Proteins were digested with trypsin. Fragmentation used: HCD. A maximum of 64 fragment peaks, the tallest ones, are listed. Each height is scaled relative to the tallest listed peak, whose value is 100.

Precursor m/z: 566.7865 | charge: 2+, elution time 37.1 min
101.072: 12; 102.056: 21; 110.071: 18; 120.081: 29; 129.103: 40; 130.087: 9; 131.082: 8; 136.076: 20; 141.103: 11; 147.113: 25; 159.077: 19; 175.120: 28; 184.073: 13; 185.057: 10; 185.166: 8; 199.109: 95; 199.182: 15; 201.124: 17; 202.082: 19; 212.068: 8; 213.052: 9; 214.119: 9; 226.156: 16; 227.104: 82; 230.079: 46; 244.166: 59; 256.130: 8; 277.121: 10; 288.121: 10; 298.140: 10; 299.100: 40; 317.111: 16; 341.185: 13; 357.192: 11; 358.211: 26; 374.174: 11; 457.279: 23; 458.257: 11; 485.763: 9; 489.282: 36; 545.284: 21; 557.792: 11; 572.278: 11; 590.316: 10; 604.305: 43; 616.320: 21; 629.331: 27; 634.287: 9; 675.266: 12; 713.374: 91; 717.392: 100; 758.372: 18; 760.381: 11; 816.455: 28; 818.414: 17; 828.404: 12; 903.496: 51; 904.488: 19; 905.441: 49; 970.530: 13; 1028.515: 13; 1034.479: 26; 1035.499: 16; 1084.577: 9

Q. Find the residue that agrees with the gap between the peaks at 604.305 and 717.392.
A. The peaks are 113.087 apart, matching leucine or isoleucine (L/I) with residue mass 113.084.

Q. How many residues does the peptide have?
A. 10 residues in total.

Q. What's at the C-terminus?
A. R, arginine.

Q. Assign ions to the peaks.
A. y1 (175.120); y4 (489.282); y5 (604.305); y6 (717.392); y7 (816.455); y8 (903.496); b2 (230.079); b3 (317.111); y3-NH3 (358.211); b2-H2O (212.068); b2-NH3 (213.052); b3-H2O (299.100); a2 (202.082)

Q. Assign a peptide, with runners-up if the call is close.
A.
- NDSVLDNLSR 99%

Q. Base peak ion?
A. At m/z 717.392: y6, corresponding to the last 6 residues (LDNLSR), charge 1+.